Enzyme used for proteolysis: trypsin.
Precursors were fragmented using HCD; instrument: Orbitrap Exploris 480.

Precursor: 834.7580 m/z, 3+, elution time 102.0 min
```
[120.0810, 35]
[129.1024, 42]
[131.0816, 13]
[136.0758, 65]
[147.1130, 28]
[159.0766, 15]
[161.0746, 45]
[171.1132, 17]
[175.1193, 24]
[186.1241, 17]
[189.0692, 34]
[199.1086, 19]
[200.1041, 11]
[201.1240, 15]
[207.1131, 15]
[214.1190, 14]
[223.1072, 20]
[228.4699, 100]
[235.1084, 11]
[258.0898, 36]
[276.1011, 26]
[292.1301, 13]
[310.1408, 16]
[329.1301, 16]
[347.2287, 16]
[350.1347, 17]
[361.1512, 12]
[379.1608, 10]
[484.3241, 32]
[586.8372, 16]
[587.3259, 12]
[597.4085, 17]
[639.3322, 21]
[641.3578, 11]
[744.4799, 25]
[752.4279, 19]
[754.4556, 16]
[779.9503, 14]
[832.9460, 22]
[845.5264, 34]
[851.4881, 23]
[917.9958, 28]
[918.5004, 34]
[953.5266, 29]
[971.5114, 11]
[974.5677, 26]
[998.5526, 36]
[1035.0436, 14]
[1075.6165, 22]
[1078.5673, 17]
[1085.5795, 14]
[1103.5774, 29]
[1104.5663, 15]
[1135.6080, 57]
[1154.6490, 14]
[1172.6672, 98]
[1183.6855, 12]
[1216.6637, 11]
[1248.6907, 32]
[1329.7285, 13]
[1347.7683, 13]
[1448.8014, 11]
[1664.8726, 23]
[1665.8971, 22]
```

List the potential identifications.
  GMSASYAGISETVIHFVIYESIK, probability 99%

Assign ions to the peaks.
120.0810 = imm(F) | 129.1024 = y1-H2O | 131.0816 = int(SA-CO) | 136.0758 = imm(Y) | 147.1130 = y1 | 159.0766 = int(SA) | 161.0746 = a2 | 171.1132 = int(GI) | 189.0692 = b2 | 201.1240 = int(IS) | 258.0898 = b3-H2O | 276.1011 = b3 | 292.1301 = int(YAG) | 329.1301 = b4-H2O | 347.2287 = y3 | 379.1608 = int(SYAG) | 639.3322 = y5 | 752.4279 = y6 | 832.9460 = y14++ | 851.4881 = y7 | 917.9958 = y16++ | 918.5004 = y16++ isotope | 953.5266 = y17++ | 998.5526 = y8 | 1035.0436 = y18++ | 1078.5673 = y19++ | 1135.6080 = y9 | 1248.6907 = y10 | 1347.7683 = y11 | 1448.8014 = y12 | 1664.8726 = y14
Probable second peptide in the scan: AYDLLDKVNALLPTETFIPVIR/3 at m/z 834.47, with 175.1193 = y1 | 235.1084 = b2 | 350.1347 = b3 | 484.3241 = y4 | 597.4085 = y5 | 744.4799 = y6 | 845.5264 = y7 | 974.5677 = y8 | 1075.6165 = y9 | 1103.5774 = b10 | 1172.6672 = y10